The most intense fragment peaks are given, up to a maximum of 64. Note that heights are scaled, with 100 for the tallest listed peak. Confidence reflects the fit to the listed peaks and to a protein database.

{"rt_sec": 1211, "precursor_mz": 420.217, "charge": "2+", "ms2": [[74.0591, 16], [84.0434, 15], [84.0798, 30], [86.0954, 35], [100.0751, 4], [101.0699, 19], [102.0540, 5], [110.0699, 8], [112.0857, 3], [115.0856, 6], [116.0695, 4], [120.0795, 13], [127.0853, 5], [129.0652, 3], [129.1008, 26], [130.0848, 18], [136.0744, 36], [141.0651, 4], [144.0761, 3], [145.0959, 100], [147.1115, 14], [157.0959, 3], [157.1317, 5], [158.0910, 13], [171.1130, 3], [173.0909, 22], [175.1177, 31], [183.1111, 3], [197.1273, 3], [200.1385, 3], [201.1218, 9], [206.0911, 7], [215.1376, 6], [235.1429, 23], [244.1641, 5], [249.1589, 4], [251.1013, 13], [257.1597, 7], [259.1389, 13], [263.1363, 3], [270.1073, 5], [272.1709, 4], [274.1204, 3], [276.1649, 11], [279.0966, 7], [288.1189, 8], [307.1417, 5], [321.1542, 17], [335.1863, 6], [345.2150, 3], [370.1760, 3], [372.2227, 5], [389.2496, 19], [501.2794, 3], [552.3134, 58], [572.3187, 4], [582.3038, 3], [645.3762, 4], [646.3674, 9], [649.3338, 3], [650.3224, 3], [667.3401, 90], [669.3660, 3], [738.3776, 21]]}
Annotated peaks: 145.0959 = a2, 667.3401 = y5, 552.3134 = y4, 136.0744 = imm. Y, 86.0954 = imm. L/I, 175.1177 = y1, 173.0909 = b2, 738.3776 = y6, 389.2496 = y3, 74.0591 = a1, 158.0910 = y1-NH3, 259.1389 = y2-NH3, 251.1013 = internal-DY-CO, 276.1649 = y2, 288.1189 = b3, 279.0966 = internal-DY, 215.1376 = internal-LT, 372.2227 = y3-NH3, 270.1073 = b3-H2O, 197.1273 = internal-LT-H2O, 649.3338 = y5-H2O, 112.0857 = imm. R-NH3
Peptide: TADYLTR
Match probability: 99%
Other contenders: -
PTMs: none
Chemical formula: C36H58N10O13
Matched intensity: 62%
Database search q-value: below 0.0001
From protein: Methyltransferase (KIW84_050386, A0A9D4WL31)
Residues whose order the peaks leave open: none

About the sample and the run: Origin (species): Lathyrus oleraceus. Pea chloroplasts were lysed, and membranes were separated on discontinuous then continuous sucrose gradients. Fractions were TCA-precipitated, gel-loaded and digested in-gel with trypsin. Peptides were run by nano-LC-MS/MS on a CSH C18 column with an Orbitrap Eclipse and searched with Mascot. Conditions of this sample: material: chloroplast membrane fraction; extract: sucrose gradient membrane fraction, in-gel tryptic digest. Proteolysis: trypsin. Data were collected on Orbitrap Eclipse.